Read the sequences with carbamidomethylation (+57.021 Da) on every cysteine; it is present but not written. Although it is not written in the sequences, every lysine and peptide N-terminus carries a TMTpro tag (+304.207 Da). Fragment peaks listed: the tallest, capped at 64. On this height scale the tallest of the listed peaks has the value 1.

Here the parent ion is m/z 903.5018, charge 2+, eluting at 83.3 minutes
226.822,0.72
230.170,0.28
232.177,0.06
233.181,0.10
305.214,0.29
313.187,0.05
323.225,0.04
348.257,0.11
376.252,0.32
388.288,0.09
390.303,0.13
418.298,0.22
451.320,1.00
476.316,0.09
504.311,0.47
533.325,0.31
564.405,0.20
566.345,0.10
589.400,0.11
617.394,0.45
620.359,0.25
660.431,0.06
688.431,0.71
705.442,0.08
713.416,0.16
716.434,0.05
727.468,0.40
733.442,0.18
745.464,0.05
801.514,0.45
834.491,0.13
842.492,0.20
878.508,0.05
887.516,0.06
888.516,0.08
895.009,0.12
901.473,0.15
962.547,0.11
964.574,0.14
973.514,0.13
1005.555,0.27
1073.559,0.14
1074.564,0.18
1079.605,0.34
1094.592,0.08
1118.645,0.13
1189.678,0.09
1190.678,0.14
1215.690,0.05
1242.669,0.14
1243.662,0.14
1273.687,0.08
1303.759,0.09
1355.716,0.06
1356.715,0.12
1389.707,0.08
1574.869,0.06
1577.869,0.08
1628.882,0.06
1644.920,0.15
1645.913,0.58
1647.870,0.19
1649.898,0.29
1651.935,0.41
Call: IDSITAGMFDK [65%] / LDSITAGMFDK [35%]
Observed mass: 1804.989 Da
Annotation (top candidate):
305.214 → whole tag
390.303 → a1
418.298 → b1
451.320 → y1
533.325 → b2
566.345 → y2
620.359 → b3
705.442 → a4
713.416 → y3
733.442 → b4
834.491 → b5
887.516 → b6-H2O
901.473 → y5
962.547 → b7
1073.559 → y7
1074.564 → y7+i
1273.687 → y9
Probable second peptide in the scan: AQLAIYDYIK [z=2] - b2 504.311, y2 564.405, b3 617.394, b4 688.431, y3 727.468, b5 801.514, y4 842.492, b6 964.574, y5 1005.555, b7 1079.605, y6 1118.645, y7 1189.678, b8 1242.669

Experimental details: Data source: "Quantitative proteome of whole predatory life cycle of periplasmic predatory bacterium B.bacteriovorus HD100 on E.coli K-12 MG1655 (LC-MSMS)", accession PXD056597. Species: Bdellovibrio bacteriovorus HD100. Conditions of this sample: strain: HD100 and K-12 MG1655; material: cell pellet; genotype: wild type; medium: Ca/HEPES buffer. The digest was prepared with trypsin. The mass spectrometer was Orbitrap Fusion Lumos.